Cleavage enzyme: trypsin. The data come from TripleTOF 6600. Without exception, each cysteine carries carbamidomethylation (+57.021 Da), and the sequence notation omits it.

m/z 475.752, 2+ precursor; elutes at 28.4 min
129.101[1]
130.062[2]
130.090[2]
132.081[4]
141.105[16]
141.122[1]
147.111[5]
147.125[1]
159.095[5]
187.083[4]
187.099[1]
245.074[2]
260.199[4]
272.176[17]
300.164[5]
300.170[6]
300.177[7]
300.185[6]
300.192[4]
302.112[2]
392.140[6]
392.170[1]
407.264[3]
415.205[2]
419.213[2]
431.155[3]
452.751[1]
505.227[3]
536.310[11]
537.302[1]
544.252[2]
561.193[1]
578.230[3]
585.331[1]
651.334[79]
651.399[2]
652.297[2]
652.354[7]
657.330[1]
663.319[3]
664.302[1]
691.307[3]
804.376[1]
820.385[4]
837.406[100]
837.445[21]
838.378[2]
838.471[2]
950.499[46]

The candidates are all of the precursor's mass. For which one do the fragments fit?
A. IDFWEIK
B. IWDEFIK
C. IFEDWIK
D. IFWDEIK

The peptide is IWDEFIK (B). Match counts for b and y ions: 6 for A, 12 for B, 7 for C and 6 for D.

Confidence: 99%
Marked peaks: 129.101 [y1-H2O], 130.090 [y1-NH3], 147.111 [y1], 159.095 [W immonium], 245.074 [int(DE)], 260.199 [y2], 272.176 [a2], 300.170 [b2], 302.112 [int(WD)], 392.140 [int(DEF)], 407.264 [y3], 415.205 [b3], 419.213 [y6²⁺], 431.155 [int(WDE)], 505.227 [int(DEFI)], 536.310 [y4], 544.252 [b4], 578.230 [int(WDEF)], 651.334 [y5], 663.319 [a5], 691.307 [b5], 804.376 [b6], 820.385 [y6-NH3], 837.406 [y6], 950.499 [prec]